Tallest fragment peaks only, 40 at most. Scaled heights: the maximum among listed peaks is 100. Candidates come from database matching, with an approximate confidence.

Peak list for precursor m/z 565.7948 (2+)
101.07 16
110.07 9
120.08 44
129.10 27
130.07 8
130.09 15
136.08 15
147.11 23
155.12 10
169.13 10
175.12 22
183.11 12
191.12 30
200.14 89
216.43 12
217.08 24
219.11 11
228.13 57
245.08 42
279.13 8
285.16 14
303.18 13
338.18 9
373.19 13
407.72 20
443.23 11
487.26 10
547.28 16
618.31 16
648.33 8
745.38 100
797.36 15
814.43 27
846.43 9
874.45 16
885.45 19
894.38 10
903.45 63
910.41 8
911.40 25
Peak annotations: 175.12 = y1, 547.28 = y5, 648.33 = y6, 745.38 = y7, 373.19 = y7²⁺, 846.43 = y8, 903.45 = y9, 228.13 = b2, 285.16 = b3, 443.23 = y4-NH3, 200.14 = a2
Ranked matches:
- NLGTPTSSTPR | confident
Chemical formula: C46H79N15O18
Theoretical neutral mass: 1129.5728 Da
Mass error: +2.0 ppm
Share of listed intensity explained: 44%
Bonds covered: 6 of 10
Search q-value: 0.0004
From protein: Phospholipid transfer protein C2CD2L (C2CD2L, O14523)
Residues: 414-424
Species: Homo sapiens
Measured neutral mass: 1129.575 Da
Residues the ladder does not order: N1-L2, S7-P10

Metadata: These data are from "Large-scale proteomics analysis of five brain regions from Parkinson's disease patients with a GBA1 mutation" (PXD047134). Taxon: Homo sapiens. Recorded for this sample: material: brain tissue; clinical group: idiopathic Parkinson's disease. enzyme=trypsin. Instrument = Q Exactive HF; fragmentation = HCD.